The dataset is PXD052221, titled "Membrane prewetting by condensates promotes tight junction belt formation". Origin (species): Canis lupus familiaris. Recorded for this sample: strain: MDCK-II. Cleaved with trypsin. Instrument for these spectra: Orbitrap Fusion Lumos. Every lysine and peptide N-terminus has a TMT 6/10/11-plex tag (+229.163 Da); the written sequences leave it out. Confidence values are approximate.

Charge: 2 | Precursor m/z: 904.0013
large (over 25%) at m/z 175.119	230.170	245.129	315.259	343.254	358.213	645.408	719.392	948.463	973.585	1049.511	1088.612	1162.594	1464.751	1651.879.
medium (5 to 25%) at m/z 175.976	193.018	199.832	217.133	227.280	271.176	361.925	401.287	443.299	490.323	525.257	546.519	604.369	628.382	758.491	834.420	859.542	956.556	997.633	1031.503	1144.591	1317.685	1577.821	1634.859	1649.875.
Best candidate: LFNDDNTIPFIIR [confident, 99%]
Modified residues: only the fixed ones; Elemental formula: C81[13C]4H132N19[15N]O23; Monoisotopic mass: 1805.9879 Da; Error: +0.1 ppm; Explained intensity: 83%; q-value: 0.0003; Observed mass: 1805.988 Da
Peak identities: 230.170 (whole tag), 1049.511 (b7+), 973.585 (y8+), 315.259 (a1+), 343.254 (b1+), 1464.751 (y12+), 175.119 (y1+), 645.408 (y5+), 1088.612 (y9+), 245.129 (internal PF), 719.392 (b4+), 948.463 (b6+), 358.213 (internal IPF), 1162.594 (b8+), 628.382 (y5-NH3+), 834.420 (b5+), 490.323 (b2+), 1144.591 (b8-H2O+), 859.542 (y7+), 1317.685 (y11+), 217.133 (internal PF-CO), 1031.503 (b7-H2O+), 604.369 (b3+), 956.556 (y8-NH3+), 758.491 (y6+), 271.176 (y2-NH3+), 401.287 (y3+)